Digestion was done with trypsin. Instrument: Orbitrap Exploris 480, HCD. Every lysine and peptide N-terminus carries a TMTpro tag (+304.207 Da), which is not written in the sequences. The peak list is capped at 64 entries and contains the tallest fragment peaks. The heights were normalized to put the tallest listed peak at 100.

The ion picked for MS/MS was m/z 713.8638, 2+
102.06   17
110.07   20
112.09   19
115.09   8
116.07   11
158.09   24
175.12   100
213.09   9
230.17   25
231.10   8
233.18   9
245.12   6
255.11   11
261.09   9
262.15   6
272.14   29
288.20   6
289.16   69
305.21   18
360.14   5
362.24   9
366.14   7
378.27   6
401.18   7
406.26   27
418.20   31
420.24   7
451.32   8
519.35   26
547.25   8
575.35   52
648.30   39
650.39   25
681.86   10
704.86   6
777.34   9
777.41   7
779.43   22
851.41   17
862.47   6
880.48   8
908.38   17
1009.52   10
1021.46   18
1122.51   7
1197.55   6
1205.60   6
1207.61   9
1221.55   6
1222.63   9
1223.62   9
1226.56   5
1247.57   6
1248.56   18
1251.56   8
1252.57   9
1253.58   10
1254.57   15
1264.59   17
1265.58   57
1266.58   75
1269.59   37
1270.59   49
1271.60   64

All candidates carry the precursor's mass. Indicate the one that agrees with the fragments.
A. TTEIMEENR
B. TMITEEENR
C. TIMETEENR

C. The number of matched b and y ions is 8 for A, 10 for B and 14 for C.

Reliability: confident
Ion assignments:
175.12 → y1
289.16 → y2
648.30 → y5
418.20 → y3
272.14 → y2-NH3
406.26 → b1
519.35 → b2
650.39 → b3
158.09 → y1-NH3
779.43 → b4
112.09 → imm. R-NH3
305.21 → intact tag
1021.46 → y8
908.38 → y7
102.06 → imm. E
1009.52 → b6
777.34 → y6
261.09 → ME internal
213.09 → ET-H2O internal
880.48 → b5
547.25 → y4
231.10 → ET internal
401.18 → y3-NH3
704.86 → precursor-H2O 2+
378.27 → a1
862.47 → b5-H2O
360.14 → ETE internal